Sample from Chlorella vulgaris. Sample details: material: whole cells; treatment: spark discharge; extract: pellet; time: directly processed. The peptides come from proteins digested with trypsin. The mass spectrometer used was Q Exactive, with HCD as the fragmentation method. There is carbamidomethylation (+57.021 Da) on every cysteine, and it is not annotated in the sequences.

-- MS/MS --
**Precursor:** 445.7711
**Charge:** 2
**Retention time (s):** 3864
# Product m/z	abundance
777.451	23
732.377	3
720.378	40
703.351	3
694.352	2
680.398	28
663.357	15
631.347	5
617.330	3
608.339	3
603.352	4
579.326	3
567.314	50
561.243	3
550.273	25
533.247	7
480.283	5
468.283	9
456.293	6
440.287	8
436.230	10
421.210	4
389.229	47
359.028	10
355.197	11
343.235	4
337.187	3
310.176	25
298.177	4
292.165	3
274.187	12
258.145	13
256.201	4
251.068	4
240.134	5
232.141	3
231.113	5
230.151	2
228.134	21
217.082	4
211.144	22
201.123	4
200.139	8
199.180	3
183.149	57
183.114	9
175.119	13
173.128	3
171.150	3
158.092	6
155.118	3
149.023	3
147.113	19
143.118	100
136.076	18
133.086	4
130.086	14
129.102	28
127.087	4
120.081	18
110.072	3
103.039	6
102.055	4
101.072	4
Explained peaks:
* 147.113 = y1+ +K
* 310.176 = y2+ +Y
* 480.283 = y4+ +GI
* 567.314 = y5+ +S
* 680.398 = y6+ +I
* 777.451 = y7+ +P
* 389.229 = y7++
* 211.144 = b2+ +LP
* 468.283 = b5+ +ISG
* 129.102 = y1-H2O+
* 130.086 = y1-NH3+
* 292.165 = y2-H2O+
* 183.149 = a2+
* 440.287 = a5+
* 240.134 = int. ISG-H2O
* 258.145 = int. ISG
* 298.177 = int. PIS
* 355.197 = int. PISG
* 421.210 = int. SGIY
* 631.347 = int. PISGIY
* 136.076 = imm(Y)
Hits: {"LPISGIYK": "secure, 99%"}
Mods: none | Chemical formula: C43H71N9O11 | Share of listed intensity explained: 50% | Cleavages seen: 7 of 7 | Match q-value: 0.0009 | Protein: Tr-type G domain-containing protein (D9Q98_006853, A0A9D4TJ30) | Taxon: Chlorella vulgaris